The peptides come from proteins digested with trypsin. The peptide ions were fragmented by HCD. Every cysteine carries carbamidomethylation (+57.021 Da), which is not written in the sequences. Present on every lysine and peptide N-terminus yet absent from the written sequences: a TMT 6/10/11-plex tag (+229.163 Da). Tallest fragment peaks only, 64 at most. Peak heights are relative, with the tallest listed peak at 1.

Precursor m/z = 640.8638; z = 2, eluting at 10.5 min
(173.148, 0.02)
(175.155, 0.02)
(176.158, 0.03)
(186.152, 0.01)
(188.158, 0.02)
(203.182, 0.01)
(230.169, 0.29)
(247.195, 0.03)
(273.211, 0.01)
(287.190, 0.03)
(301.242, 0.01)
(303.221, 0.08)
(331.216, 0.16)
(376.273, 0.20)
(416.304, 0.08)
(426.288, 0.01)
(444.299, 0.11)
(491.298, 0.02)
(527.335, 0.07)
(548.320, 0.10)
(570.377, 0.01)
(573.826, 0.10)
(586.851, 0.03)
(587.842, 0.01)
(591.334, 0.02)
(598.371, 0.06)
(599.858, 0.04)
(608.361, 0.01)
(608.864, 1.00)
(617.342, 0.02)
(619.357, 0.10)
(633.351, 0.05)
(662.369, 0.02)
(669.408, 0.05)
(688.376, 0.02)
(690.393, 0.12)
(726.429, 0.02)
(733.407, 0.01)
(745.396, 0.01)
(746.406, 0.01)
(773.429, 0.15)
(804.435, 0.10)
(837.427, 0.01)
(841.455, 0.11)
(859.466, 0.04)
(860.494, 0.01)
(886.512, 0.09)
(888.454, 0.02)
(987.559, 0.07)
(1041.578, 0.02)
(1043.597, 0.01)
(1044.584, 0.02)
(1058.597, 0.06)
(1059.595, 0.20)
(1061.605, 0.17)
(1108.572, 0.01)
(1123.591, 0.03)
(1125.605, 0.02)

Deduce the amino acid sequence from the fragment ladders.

The precursor has m/z 640.8638 and charge 2+, which gives a neutral mass of 1279.713 Da.

y series | from C-terminus | start H2O + H+ (19.018):
y1 376.273: +357.255 = K(+229.16)
y2 491.298: +115.025 = D
y3 548.320: +57.022 = G
y4 619.357: +71.037 = A
y5 690.393: +71.036 = A
y6 837.427: +147.034 = M(+15.99)
Last y ion to MH+: 443.29 = a gap (could be L/I + T, after taking off the terminal +229.16, in either order)

The b series is read from the N-terminus and starts from a proton (1.007):
b1 331.216: +330.209 = T with the terminal +229.16
b2 444.299: +113.083 = L/I
b3 591.334: +147.035 = M(+15.99)
b4 662.369: +71.035 = A
b5 733.407: +71.038 = A
From the last b ion up to MH+ less water: 529.30 = a gap that this step does not resolve

TLM(+15.99)AAGDK is the matched peptide, and its calculated mass is 1279.721 Da. The mass differences alone cannot distinguish L from I.

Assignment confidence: confident
Interpreted peaks:
  376.27 y1
  491.30 y2
  548.32 y3
  619.36 y4
  690.39 y5
  837.43 y6
  331.22 b1
  444.30 b2
  591.33 b3
  662.37 b4
  733.41 b5
  773.43 y6-CH4SO
  886.51 y7-CH4SO
  426.29 b2-H2O
  527.34 b3-CH4SO
  598.37 b4-CH4SO
  669.41 b5-CH4SO
  726.43 b6-CH4SO
  841.46 b7-CH4SO
  303.22 a1
  416.30 a2
  608.86 precursor-CH4SO++
  230.17 tag ion